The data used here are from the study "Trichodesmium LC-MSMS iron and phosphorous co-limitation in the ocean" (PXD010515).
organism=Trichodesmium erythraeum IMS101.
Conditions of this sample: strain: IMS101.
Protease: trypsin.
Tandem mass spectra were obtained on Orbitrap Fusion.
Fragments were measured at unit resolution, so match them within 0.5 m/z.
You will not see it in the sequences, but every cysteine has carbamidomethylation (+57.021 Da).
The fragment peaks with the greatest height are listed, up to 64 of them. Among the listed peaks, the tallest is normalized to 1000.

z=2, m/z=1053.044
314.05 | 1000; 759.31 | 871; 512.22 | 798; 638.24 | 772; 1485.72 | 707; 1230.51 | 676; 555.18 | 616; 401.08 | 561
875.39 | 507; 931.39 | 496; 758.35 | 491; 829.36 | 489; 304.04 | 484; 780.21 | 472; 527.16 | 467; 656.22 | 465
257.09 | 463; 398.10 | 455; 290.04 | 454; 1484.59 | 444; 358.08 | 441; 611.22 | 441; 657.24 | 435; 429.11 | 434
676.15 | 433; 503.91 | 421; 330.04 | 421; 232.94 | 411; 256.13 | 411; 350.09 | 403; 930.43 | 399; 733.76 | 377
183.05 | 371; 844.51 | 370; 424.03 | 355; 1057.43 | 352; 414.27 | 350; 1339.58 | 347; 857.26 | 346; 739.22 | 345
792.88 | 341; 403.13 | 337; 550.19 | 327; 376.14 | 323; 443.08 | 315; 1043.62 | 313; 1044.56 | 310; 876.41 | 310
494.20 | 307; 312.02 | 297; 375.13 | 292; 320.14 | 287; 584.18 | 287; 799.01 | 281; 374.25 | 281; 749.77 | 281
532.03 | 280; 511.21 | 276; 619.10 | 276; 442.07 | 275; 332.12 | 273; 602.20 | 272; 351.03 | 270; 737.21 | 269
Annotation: 314.05 = b3-H2O; 512.22 = y4; 758.35 = y6; 829.36 = y7; 304.04 = a3; 1484.59 = y13; 611.22 = y5; 930.43 = y8; 183.05 = b2-H2O; 403.13 = b4; 550.19 = b5; 1043.62 = y9; 375.13 = a4; 332.12 = b3
Best hit: VTMAFAPGTWLTAFVTTYK (confidence 0.99)
Modifications: none | Molecular formula: C101H149N21O26S | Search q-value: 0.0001 | Measured neutral mass: 2104.073 Da | Residues whose order the peaks leave open: V1-M3, P7-W10, T16-K19